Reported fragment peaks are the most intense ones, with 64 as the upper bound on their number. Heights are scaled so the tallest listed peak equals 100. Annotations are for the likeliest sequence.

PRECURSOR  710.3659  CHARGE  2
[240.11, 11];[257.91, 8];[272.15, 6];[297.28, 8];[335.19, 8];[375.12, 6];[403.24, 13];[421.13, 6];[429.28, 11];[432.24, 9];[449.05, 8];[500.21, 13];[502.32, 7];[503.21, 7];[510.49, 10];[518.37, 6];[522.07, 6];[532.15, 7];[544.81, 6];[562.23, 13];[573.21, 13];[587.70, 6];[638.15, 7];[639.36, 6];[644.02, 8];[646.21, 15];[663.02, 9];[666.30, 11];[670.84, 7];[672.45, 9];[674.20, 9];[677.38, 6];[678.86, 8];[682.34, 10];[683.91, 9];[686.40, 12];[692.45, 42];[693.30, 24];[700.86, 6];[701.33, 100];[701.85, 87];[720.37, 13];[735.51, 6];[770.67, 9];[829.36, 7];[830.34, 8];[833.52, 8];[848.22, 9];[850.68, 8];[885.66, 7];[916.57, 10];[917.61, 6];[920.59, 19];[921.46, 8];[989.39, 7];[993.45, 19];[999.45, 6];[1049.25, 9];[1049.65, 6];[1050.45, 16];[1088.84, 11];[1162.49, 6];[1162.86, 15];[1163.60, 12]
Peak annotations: 403.24 [y_4] | 532.15 [y_5] | 720.37 [y_7] | 833.52 [y_8] | 920.59 [y_9] | 1049.65 [y_10] | 1162.86 [y_11] | 646.21 [y_12++] | 500.21 [b_4] | 240.11 [b_2-H2O] | 682.34 [b_6-H2O] | 999.45 [b_9-H2O] | 701.33 [precursor-H2O++] | 921.46 [y_9 isotope]
Shortlist: {"EKLESLSTEAQGK": "near certain, 99%"}
Modified residues: none
Theoretical neutral mass: 1418.7253 Da
Explained intensity: 31%
Bond coverage: 8 of 12
From protein: CASTOR/POLLUX/SYM8 ion channel conserved domain-containing protein (AB1Y20_005779, A0AB34J2Q7)
Organism: Prymnesium parvum
Observed mass: 1418.717 Da
Order taken from the database: S7-T8, A10-K13

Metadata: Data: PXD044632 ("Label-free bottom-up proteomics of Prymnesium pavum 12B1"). This one is from Prymnesium parvum. Experimental condition: strain: 12B1; material: lyophilized cell pellet; extract: tryptic peptides (urea/SDS lysate). The proteins had been digested by trypsin. The mass spectrometer used was Orbitrap Fusion, with CID as the fragmentation method. Expect fragment mass errors of up to 0.5 m/z.